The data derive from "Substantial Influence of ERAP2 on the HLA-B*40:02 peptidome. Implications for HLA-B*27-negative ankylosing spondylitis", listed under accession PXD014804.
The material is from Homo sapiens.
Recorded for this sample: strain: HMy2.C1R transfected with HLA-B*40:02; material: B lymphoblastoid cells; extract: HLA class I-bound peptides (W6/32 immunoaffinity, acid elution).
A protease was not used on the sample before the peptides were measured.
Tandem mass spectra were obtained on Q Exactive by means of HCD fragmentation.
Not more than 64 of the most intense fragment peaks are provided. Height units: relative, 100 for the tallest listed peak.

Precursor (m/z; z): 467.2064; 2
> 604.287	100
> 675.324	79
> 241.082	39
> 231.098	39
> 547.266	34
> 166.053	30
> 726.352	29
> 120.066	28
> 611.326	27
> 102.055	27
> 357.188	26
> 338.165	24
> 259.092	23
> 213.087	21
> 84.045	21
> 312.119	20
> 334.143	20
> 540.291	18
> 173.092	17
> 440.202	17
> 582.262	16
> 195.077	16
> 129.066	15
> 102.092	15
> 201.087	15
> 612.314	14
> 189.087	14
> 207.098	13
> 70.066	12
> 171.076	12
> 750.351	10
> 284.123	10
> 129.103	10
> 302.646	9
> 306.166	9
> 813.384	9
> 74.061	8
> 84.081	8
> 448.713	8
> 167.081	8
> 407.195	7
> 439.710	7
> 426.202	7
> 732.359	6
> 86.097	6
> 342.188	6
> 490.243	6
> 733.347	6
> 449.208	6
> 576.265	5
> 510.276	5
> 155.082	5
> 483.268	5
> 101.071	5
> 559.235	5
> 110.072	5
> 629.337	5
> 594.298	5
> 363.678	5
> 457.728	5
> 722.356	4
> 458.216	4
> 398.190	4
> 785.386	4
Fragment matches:
y6	604.287
y7	675.324
b2-18	241.082
a2	231.098
y5	547.266
y1	166.053
y7-64	611.326
a1	102.055
y7^2	338.165
b2	259.092
immonium E-18	84.045
b3-18	312.119
y3	334.143
y6-64	540.291
y2-64	173.092
b6-18	582.262
internal AG	129.066
internal EA	201.087
immonium P	70.066
b8-18	750.351
y6^2	302.646
y7-64^2	306.166
internal AGGR	342.188
y4	490.243
y5-64	483.268
internal AG-28	101.071
Match: EEAGGRPAM(+15.99) (0.99)
Elemental formula: C36H60N12O15S
Explained intensity: 63%
Bonds covered: 6 of 8
Protein's organism: Homo sapiens